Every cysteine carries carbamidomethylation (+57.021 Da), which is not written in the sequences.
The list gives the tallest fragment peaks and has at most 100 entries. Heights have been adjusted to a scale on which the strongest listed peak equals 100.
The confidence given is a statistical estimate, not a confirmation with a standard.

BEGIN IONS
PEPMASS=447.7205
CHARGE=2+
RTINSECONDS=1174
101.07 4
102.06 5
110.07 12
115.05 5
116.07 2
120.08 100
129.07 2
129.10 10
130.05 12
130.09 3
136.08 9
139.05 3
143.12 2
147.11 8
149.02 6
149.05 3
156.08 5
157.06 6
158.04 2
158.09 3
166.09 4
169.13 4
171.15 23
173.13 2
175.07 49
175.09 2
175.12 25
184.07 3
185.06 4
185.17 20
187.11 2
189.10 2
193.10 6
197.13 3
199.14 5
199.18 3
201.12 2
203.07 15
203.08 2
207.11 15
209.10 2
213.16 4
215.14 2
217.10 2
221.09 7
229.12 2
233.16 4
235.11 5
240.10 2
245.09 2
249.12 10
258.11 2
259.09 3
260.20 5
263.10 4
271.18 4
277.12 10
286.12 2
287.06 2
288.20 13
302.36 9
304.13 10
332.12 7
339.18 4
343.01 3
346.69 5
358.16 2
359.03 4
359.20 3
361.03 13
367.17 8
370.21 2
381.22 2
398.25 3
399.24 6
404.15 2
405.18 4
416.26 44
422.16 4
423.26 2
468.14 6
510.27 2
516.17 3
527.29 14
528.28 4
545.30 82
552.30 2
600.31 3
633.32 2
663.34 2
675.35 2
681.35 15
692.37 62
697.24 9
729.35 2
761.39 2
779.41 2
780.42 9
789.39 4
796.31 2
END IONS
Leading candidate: DSFEQLR, 99%
PTMs: none
Elemental formula: C38H59N11O14
Error: +2.4 ppm
Intensity explained: 60%
Cleavages seen: 6 of 6
Interpreted peaks: {"y1": 175.12, "y2": 288.20, "y3": 416.26, "y4": 545.30, "y5": 692.37, "y5 2+": 346.69, "y6": 779.41, "b2": 203.07, "y1-NH3": 158.09, "y2-NH3": 271.18, "y3-H2O": 398.25, "y3-NH3": 399.24, "y4-H2O": 527.29, "y4-NH3": 528.28, "y5-NH3": 675.35, "y6-H2O": 761.39, "b2-H2O": 185.06, "b3-H2O": 332.12, "a2": 175.07, "int SF-CO": 207.11, "int SF-H2O": 217.10, "int SF": 235.11, "int EQ-H2O": 240.10, "int FE-CO": 249.12, "int EQ": 258.11, "int FE": 277.12, "int FEQ": 405.18, "Q immonium": 101.07, "E immonium": 102.06, "F immonium": 120.08}

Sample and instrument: This one is from Legionella pneumophila. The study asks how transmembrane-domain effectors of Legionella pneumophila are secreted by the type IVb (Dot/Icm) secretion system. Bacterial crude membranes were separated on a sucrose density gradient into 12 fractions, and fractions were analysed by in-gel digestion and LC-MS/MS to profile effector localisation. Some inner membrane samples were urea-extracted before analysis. Protease used: trypsin. How were the spectra acquired? On Q Exactive, using HCD.